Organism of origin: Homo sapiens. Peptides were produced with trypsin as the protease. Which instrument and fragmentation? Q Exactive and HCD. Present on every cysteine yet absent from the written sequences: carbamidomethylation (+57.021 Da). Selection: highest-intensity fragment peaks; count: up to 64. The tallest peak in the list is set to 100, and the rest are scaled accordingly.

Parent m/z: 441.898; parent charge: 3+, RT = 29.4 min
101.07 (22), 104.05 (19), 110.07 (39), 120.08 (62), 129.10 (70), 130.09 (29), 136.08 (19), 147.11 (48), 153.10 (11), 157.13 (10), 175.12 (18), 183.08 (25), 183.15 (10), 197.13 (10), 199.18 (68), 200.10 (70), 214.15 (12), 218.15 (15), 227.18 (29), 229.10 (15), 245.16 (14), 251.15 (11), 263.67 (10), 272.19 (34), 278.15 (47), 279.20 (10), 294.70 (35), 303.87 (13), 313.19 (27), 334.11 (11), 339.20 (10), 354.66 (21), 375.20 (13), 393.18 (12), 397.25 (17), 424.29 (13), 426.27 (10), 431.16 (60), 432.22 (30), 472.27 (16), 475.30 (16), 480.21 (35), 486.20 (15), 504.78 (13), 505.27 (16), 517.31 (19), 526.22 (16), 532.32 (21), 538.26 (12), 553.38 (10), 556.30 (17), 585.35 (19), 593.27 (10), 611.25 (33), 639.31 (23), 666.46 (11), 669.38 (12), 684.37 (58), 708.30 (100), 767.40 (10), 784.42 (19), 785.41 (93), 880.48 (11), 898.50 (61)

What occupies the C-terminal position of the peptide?
Lysine, written K.

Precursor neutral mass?
1322.672 Da, obtained as 3 × (m/z − 1.00728).

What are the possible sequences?
IKQFVPMSDMK (very high, 99%)

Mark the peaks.
708.30 (y6+), 129.10 (y1-H2O+), 120.08 (imm F), 431.16 (int(PMSD)), 147.11 (y1+), 278.15 (y2+), 480.21 (y4+), 611.25 (y5+), 130.09 (y1-NH3+), 101.07 (imm Q), 354.66 (y6++), 517.31 (b4+), 104.05 (imm M), 375.20 (int(QFV)), 393.18 (y3+), 334.11 (int(MSD))
Looks chimeric with: ILAQITGTEHLK [z=3] - 227.18 (b2+), 397.25 (y3+), 426.27 (b4+), 684.37 (y6+), 785.41 (y7+), 898.50 (y8+)